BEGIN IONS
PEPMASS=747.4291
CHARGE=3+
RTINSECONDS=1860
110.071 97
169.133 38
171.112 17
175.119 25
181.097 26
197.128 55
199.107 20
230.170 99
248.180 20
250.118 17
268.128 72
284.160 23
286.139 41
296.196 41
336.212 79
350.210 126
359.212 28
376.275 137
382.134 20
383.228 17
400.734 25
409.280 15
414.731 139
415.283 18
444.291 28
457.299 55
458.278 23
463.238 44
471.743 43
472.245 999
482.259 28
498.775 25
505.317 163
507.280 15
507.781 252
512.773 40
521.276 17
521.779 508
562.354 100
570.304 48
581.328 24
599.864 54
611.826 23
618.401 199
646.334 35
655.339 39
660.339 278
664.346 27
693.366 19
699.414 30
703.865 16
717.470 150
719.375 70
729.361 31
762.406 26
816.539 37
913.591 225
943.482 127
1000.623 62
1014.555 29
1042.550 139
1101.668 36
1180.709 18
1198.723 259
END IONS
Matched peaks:
110.071  immonium H
169.133  int VP-CO
171.112  int PT-CO
181.097  int PT-H2O
197.128  int VP
199.107  int PT
230.170  whole tag
268.128  int PTS-H2O
284.160  int SPV
286.139  int PTS
296.196  int PVV
350.210  b4(2+)
376.275  y1
382.134  int HED
383.228  int SPVV
409.280  int PVVI
414.731  b5(2+)
415.283  b2
457.299  y6(2+)
463.238  b6-H2O(2+)
472.245  b6(2+)
482.259  int PTSPV
505.317  y2
512.773  b7-H2O(2+)
521.779  b7(2+)
562.354  b3
570.304  b8(2+)
581.328  int PTSPVV
599.864  y9(2+)
611.826  b9-H2O(2+)
618.401  y3
655.339  b10-H2O(2+)
664.346  b10(2+)
699.414  b4
703.865  b11-H2O(2+)
717.470  y4
762.406  b12(2+)
816.539  y5
913.591  y6
943.482  b6
1000.623  y7
1014.555  a7
1042.550  b7
1101.668  y8
1180.709  y9-H2O
1198.723  y9
Candidate: [TMT6plex]-KGFHEDVPTSPVVIEK[TMT6plex]
Estimated confidence: 75%
Next best: K[TMT6plex]GFHEDVPTSPVVIEK[TMT6plex] (prob. 20%)
These differ only in where the modification sits.
Protein: Peptidyl-prolyl cis-trans isomerase (DQK91_13700, A0A6P1ZFC3)
Location: 144-159
Organism: Oceanidesulfovibrio marinus

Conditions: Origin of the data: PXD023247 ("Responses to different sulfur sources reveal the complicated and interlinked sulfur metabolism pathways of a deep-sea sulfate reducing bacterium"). Organism(s): Oceanidesulfovibrio marinus. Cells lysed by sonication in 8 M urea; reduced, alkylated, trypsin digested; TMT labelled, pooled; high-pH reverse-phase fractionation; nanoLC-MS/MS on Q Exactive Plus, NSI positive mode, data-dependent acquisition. Experimental condition: run type: fraction series; strain: CS1; material: cells. Digestion was done with trypsin. Spectra were acquired by HCD fragmentation; the instrument was Q Exactive Plus.